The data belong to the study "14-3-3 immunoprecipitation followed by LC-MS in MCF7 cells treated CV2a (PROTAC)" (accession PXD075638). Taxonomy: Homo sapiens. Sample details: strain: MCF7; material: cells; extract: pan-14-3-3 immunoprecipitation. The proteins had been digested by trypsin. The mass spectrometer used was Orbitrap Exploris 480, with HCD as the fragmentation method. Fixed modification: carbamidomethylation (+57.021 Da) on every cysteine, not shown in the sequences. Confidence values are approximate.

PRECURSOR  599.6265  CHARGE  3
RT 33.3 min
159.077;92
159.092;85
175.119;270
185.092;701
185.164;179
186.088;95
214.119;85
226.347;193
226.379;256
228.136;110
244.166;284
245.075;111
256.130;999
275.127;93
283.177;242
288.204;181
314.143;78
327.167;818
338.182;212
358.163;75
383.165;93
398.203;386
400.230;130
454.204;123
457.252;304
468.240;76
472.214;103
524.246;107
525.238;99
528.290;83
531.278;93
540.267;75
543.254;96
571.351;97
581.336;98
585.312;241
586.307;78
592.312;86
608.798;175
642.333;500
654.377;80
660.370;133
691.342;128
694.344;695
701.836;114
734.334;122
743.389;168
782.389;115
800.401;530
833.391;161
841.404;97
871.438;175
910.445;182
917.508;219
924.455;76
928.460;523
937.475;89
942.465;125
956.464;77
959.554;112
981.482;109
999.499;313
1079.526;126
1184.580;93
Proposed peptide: (+42.01)-AAAAASGAGGAAGAGTGGAGPAGR
Estimated confidence: very strong
Formula: C71H117N27O28; Calculated monoisotopic mass: 1795.8561 Da; Precursor mass error: +0.9 ppm; Share of listed intensity explained: 55%; Backbone bonds with an ion: 15 of 23; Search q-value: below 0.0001; Source protein: Serine/threonine-protein kinase SIK3 (SIK3, Q9Y2K2); Position in protein: 2-25; Organism: Homo sapiens; Order not shown by the fragments: A1-A2, S6-A8, G9-A11, G15-T16, P21-G23
Annotated peaks: 159.077 (internal AS) | 175.119 (y1) | 185.092 (b2) | 186.088 (internal GAG) | 214.119 (internal AAA) | 228.136 (a3) | 256.130 (b3) | 327.167 (b4) | 398.203 (b5) | 400.230 (y4) | 457.252 (y5) | 524.246 (b7-H2O) | 528.290 (y6) | 585.312 (y7) | 642.333 (y8) | 782.389 (y10-H2O) | 800.401 (y10) | 871.438 (y11) | 910.445 (y12-H2O) | 928.460 (y12) | 981.482 (y13-H2O) | 999.499 (y13) | 1184.580 (y16)